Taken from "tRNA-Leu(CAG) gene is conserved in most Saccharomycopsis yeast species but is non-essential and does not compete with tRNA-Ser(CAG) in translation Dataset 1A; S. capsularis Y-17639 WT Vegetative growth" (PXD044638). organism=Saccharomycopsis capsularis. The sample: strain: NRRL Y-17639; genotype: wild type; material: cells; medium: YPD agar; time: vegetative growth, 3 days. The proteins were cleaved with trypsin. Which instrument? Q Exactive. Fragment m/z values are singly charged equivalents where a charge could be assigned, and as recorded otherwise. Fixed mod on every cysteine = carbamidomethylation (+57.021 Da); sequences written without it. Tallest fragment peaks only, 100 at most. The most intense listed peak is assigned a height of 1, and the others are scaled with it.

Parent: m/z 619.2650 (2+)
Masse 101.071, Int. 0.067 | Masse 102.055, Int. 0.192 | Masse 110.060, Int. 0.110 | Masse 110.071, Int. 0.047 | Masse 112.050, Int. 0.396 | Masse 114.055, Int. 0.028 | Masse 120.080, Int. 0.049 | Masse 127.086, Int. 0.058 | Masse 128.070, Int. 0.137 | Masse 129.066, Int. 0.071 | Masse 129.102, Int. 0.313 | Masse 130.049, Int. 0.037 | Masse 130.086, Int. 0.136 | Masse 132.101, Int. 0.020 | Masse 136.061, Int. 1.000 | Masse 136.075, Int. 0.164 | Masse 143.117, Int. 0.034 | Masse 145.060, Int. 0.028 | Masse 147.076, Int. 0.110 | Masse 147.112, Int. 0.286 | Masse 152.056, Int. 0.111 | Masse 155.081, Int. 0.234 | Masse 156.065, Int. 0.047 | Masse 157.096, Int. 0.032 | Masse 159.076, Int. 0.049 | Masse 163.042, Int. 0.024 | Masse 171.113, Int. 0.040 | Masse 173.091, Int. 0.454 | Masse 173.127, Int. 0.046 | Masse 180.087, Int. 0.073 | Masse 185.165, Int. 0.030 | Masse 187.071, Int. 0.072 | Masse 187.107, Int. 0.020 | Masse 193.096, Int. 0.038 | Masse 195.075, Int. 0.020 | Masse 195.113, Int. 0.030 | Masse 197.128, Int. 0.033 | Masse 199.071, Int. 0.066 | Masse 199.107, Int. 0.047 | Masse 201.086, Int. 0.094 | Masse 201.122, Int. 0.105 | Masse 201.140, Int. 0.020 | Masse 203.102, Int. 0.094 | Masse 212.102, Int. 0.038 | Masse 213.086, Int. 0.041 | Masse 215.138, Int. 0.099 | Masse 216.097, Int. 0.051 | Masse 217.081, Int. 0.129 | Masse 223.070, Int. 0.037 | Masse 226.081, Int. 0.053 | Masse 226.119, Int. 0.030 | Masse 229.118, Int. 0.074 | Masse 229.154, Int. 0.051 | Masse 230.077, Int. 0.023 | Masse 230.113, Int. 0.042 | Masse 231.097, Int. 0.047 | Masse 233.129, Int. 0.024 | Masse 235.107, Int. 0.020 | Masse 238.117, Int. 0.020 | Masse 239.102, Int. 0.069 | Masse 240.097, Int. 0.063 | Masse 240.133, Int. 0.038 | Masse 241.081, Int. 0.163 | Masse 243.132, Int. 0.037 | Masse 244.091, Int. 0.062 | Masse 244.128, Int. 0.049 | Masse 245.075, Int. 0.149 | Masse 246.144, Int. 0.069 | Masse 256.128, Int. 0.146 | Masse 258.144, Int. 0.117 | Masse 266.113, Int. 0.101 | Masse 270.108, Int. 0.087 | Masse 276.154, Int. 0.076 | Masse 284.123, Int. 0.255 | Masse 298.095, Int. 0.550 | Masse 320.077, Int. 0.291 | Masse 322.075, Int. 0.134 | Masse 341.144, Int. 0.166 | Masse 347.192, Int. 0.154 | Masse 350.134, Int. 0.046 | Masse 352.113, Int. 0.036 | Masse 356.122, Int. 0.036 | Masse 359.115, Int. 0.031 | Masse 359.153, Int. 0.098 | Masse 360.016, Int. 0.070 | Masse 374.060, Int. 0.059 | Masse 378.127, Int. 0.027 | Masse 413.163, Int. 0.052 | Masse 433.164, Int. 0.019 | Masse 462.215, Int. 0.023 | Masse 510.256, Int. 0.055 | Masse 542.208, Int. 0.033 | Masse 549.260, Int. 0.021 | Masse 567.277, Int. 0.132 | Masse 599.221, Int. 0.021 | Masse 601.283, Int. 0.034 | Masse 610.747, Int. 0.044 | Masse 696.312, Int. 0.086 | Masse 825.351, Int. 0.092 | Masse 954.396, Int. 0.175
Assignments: 129.10 y1-H2O+, 147.11 y1+, 284.12 b2+, 102.06 immonium E, 954.40 y8+, 136.08 immonium Y, 347.19 y3+, 256.13 a2+, 128.07 a1+, 130.09 y1-NH3+, 567.28 y5+, 258.14 y2-H2O+, 266.11 b2-H2O+, 825.35 y7+, 696.31 y6+, 276.15 y2+, 101.07 immonium Q, 510.26 y4+, 413.16 b3+, 156.07 b1+, 350.13 int EGY, 610.75 prec-NH3++, 542.21 b4+, 549.26 y5-H2O+
Peptide: (+26)-EQEEEGYAEK [0.90]
Calculated mass: 1236.5146 Da; Error: +0.7 ppm; Matched intensity: 30%; Backbone bonds with an ion: 9 of 9; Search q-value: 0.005; Protein match: Cytochrome b-c1 complex subunit 6, mitochondrial (DASC09_039230, A0AAV5QR17); Residues: 95-104; Neutral mass: 1236.515 Da; Residues the ladder does not order: none